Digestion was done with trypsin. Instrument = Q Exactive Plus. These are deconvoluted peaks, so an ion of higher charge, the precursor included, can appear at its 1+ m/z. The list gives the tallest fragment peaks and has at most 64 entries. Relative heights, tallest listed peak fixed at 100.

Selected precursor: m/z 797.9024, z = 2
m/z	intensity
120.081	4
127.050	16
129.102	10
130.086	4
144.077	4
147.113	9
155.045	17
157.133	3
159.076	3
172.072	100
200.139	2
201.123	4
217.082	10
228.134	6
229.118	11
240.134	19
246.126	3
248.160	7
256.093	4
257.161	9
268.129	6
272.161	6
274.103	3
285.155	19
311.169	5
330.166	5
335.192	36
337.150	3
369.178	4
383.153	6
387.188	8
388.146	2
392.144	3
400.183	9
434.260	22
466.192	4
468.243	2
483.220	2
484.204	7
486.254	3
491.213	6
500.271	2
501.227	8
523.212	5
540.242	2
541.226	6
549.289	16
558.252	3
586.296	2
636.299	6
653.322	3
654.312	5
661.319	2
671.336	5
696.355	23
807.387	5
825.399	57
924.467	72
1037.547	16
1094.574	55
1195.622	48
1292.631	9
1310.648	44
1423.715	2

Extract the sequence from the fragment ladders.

The 2+ precursor at m/z 797.9024 corresponds to a neutral mass of 1593.790 Da.

The y-ion series, read from the C-terminus, with a start of 19.018 (water plus a proton):
y1 147.113: +128.095 = K
y2 248.160: +101.047 = T
y3 335.192: +87.032 = S
y4 434.260: +99.068 = V
y5 549.289: +115.029 = D
y6 696.355: +147.066 = F
y7 825.399: +129.044 = E
y8 924.467: +99.068 = V
y9 1037.547: +113.080 = L/I
y10 1094.574: +57.027 = G
y11 1195.622: +101.048 = T
y12 1310.648: +115.026 = D
Remaining mass between the last y ion and MH+: 284.15 = possibly Q + R (order not shown)

The b ladder begins at 1.007 (a proton) and is read from the N-terminus:
b2 172.072: +171.065 = possibly G + N (order not shown)
b3 285.155: +113.083 = L/I
b4 400.183: +115.028 = D
b5 501.227: +101.044 = T
b6 558.252: +57.025 = G
b7 671.336: +113.084 = L/I

Together the steps give [gap 171.065]LDTGLVEFDVSTK, with each open stretch written as its mass. Each L may be isoleucine.

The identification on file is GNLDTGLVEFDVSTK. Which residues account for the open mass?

171.065 Da is GN, whose residues add up to 171.064.
Whole peptide: calculated 1593.789 Da, measured 1593.790.

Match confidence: 99%
Identified fragments: y1 (147.113); y2 (248.160); y3 (335.192); y4 (434.260); y5 (549.289); y6 (696.355); y7 (825.399); y8 (924.467); y9 (1037.547); y10 (1094.574); y11 (1195.622); y12 (1310.648); b2 (172.072); b3 (285.155); b4 (400.183); b5 (501.227); b6 (558.252); b7 (671.336); y1-H2O (129.102); y1-NH3 (130.086); y7-H2O (807.387); y12-H2O (1292.631); b2-NH3 (155.045); b3-NH3 (268.129); b4-NH3 (383.153); b5-H2O (483.220); b5-NH3 (484.204); b6-H2O (540.242); b6-NH3 (541.226); b7-H2O (653.322); b7-NH3 (654.312); a2 (144.077); a3 (257.161); internal-TG (159.076); internal-NL-CO (200.139); internal-LD-CO (201.123); internal-DT (217.082); internal-NL (228.134); internal-LD (229.118); internal-DTG-H2O (256.093); internal-TGL (272.161); internal-DTG (274.103); internal-LDT (330.166); internal-LDTG (387.188); internal-EFD (392.144); internal-VEFD (491.213); Imm-F (120.081)